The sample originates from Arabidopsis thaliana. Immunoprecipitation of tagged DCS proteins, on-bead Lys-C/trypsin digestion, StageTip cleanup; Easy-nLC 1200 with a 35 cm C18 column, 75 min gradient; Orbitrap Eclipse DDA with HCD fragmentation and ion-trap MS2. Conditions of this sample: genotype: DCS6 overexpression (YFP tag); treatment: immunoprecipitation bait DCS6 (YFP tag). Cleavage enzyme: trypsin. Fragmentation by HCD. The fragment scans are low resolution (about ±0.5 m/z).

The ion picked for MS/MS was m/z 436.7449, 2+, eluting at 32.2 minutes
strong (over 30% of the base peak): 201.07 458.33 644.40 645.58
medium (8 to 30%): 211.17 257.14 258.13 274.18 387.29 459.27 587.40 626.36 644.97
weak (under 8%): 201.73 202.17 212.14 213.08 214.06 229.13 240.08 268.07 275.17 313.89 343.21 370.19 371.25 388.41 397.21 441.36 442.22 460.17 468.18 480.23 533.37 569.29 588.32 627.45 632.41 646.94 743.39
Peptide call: EVGEAIVR [99%]
Modified residues: none | Molecular formula: C37H65N11O13 | Precursor mass error: -1.2 ppm | Backbone bonds with an ion: 6 of 7 | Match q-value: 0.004
Matched peaks:
201.07 a2
211.17 b2-H2O
229.13 b2
257.14 y2-NH3
258.13 a3
268.07 b3-H2O
274.18 y2
370.19 y3-NH3
387.29 y3
388.41 y3 M+1
397.21 b4-H2O
441.36 y4-NH3
458.33 y4
459.27 y4 M+1
468.18 b5-H2O
569.29 y5-H2O
587.40 y5
588.32 y5 M+1
626.36 y6-H2O
644.40 y6
743.39 y7